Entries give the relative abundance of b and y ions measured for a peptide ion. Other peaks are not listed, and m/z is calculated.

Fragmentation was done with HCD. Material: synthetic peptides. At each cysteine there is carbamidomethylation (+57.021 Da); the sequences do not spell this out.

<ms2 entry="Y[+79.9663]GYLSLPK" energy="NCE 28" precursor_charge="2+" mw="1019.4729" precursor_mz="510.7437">
<mz>147.113 244.166 301.058 357.250 444.282 464.122 557.366 577.206 664.238 720.429 777.322 777.451</mz>
<intensity>14 100 12 12 55 26 52 4 2 24 1 28</intensity>
<ann>"y(1)" "y(2)" "b(2)" "y(3)" "y(4)" "b(3)" "y(5)" "b(4)" "b(5)" "y(6)" "b(6)" "y(7)"</ann>
</ms2>

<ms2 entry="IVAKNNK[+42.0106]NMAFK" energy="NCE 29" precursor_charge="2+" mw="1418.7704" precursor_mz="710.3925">
<mz>147.113 213.160 284.197 294.181 365.218 462.767 496.259 526.335 528.287 563.805 568.798 604.316 610.302 653.850 780.407 894.450 1008.493 1055.567 1126.604 1136.588 1207.625 1273.672</mz>
<intensity>18 31 4 21 14 5 10 3 5 2 39 100 11 33 8 15 63 4 9 21 49 4</intensity>
<ann>"y(1)" "b(2)" "b(3)" "y(2)" "y(3)" "b(8)(2+)" "y(4)" "b(5)" "b(9)(2+)" "b(10)(2+)" "y(9)(2+)" "y(10)(2+)" "y(5)" "y(11)(2+)" "y(6)" "y(7)" "y(8)" "b(9)" "b(10)" "y(9)" "y(10)" "b(11)"</ann>
</ms2>

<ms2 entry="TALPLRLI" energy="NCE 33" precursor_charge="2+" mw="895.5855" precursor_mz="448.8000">
<mz>132.102 173.092 245.186 286.176 306.216 362.758 398.276 401.287 514.371 611.424 724.508 765.498 795.545</mz>
<intensity>27 45 8 5 23 7 4 5 11 100 20 12 8</intensity>
<ann>"y(1)" "b(2)" "y(2)" "b(3)" "y(5)(2+)" "y(6)(2+)" "y(7)(2+)" "y(3)" "y(4)" "y(5)" "y(6)" "b(7)" "y(7)"</ann>
</ms2>

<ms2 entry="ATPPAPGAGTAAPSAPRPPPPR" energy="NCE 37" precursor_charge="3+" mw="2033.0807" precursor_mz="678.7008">
<mz>173.092 175.119 282.169 466.277 536.307 563.330 571.825 607.344 657.867 686.378 720.367 721.897 750.408 798.934 834.452 882.979 931.505 1071.606</mz>
<intensity>3 6 3 2 9 12 6 11 8 24 3 15 29 100 24 33 6 3</intensity>
<ann>"b(2)" "y(1)" "y(5)(2+)" "y(4)" "y(10)(2+)" "y(5)" "y(11)(2+)" "y(12)(2+)" "y(13)(2+)" "y(14)(2+)" "b(9)" "y(15)(2+)" "y(16)(2+)" "y(17)(2+)" "y(18)(2+)" "y(19)(2+)" "y(20)(2+)" "y(10)"</ann>
</ms2>

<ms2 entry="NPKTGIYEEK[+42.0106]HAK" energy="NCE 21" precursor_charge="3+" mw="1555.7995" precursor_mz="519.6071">
<mz>147.113 212.103 218.150 263.161 327.682 355.209 387.711 392.203 452.232 473.735 498.267 516.753 525.314 530.277 558.788 601.806 609.312 611.351 654.357 670.336 673.359 705.854 721.886 774.414 783.400 903.457 946.463</mz>
<intensity>30 13 30 15 19 25 17 40 32 94 6 17 47 6 23 15 77 100 83 49 81 51 72 34 85 8 21</intensity>
<ann>"y(1)" "b(2)" "y(2)" "y(4)(2+)" "y(5)(2+)" "y(3)" "b(7)(2+)" "y(6)(2+)" "b(8)(2+)" "y(7)(2+)" "b(5)" "b(9)(2+)" "y(4)" "y(8)(2+)" "y(9)(2+)" "b(10)(2+)" "y(10)(2+)" "b(6)" "y(5)" "b(11)(2+)" "y(11)(2+)" "b(12)(2+)" "y(12)(2+)" "b(7)" "y(6)" "b(8)" "y(7)"</ann>
</ms2>

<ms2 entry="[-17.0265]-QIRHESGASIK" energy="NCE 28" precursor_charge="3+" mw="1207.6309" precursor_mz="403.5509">
<mz>147.113 209.637 225.123 238.147 259.645 260.197 281.663 324.167 346.185 347.229 367.683 381.224 396.193 414.714 418.266 431.712 475.228 475.287 492.765 518.283 531.770 562.320 647.326 691.362 734.358 791.379 862.417 949.449</mz>
<intensity>72 1 2 1 47 15 4 54 1 23 51 32 71 4 9 93 82 40 4 100 5 61 13 14 4 10 14 48</intensity>
<ann>"y(1)" "y(4)(2+)" "b(2)" "y(5)(2+)" "b(4)(2+)" "y(2)" "y(6)(2+)" "b(5)(2+)" "y(7)(2+)" "y(3)" "b(6)(2+)" "b(3)" "b(7)(2+)" "y(8)(2+)" "y(4)" "b(8)(2+)" "b(9)(2+)" "y(5)" "y(9)(2+)" "b(4)" "b(10)(2+)" "y(6)" "b(5)" "y(7)" "b(6)" "b(7)" "b(8)" "b(9)"</ann>
</ms2>

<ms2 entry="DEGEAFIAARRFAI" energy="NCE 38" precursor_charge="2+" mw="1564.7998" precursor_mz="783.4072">
<mz>132.102 203.139 245.077 302.098 431.141 502.178 506.309 568.340 608.807 649.246 661.372 725.894 804.484 917.568 1135.673</mz>
<intensity>6 11 100 71 48 30 21 55 23 10 57 89 14 8 11</intensity>
<ann>"y(1)" "y(2)" "b(2)" "b(3)" "b(4)" "b(5)" "y(4)" "y(10)(2+)" "b(11)(2+)" "b(6)" "y(12)(2+)" "y(13)(2+)" "y(7)" "y(8)" "y(10)"</ann>
</ms2>

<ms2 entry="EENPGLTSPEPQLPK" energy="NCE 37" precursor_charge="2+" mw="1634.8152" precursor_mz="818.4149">
<mz>147.113 244.166 259.092 357.250 373.135 404.732 485.308 527.210 582.361 632.351 640.294 711.404 741.341 808.456 895.488 996.536 1109.620 1166.642 1263.694</mz>
<intensity>14 82 31 25 12 3 2 3 100 5 8 4 2 48 33 36 8 12 17</intensity>
<ann>"y(1)" "y(2)" "b(2)" "y(3)" "b(3)" "y(7)(2+)" "y(4)" "b(5)" "y(5)" "y(12)(2+)" "b(6)" "y(6)" "b(7)" "y(7)" "y(8)" "y(9)" "y(10)" "y(11)" "y(12)"</ann>
</ms2>